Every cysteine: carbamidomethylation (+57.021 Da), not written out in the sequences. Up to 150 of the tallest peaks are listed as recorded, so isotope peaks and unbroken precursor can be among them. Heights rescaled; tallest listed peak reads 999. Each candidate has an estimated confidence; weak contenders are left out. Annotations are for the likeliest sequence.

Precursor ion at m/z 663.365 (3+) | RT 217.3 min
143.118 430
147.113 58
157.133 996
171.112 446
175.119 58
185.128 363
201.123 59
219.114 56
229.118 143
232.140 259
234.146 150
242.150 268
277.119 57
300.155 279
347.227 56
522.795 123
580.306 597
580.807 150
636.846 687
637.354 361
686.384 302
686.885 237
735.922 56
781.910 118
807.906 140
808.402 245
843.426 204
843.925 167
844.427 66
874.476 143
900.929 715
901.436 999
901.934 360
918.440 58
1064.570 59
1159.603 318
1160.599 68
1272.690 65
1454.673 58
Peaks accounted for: a_2 (143.12); internal-IA-CO (157.13); b_2 (171.11); y_1 (175.12); internal-IA (185.13); internal-IS (201.12); internal-AF (219.11); internal-EV (229.12); y_2 (232.14); b_3 (242.15); internal-FE (277.12); y_10^2 (522.80); y_11^2 (580.31); y_11^2 isotope (580.81); y_12^2 (636.85); y_13^2 (686.38); y_13^2 isotope (686.89); y_14^2 (735.92); y_8 (874.48); y_11 (1159.60); y_11 isotope (1160.60); y_12 (1272.69)
Plausible peptides:
1) GIAFEVVLN[+0.9840]GISQALKDGR | 99%
Mods: deamidation on N9
Chemical formula: C88H146N24O28
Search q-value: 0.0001
Protein: Adenine deaminase (PP_0591, Q88QA3)
Position in protein: 106-124
Taxon: Pseudomonas putida
Precursor neutral mass: 1987.073 Da
Stretches of unproven order: G1-I2, F4-E5, G10-I11, S12-D17

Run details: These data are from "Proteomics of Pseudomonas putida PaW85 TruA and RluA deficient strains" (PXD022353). Biological source: Pseudomonas putida KT2440. The sample: strain: PaW85 (KT2440 isogenic); material: whole cells; genotype: wild type; medium: M9 glucose + casamino acids; time: mid-log phase. The protease used was trypsin. Instrument: LTQ Orbitrap XL.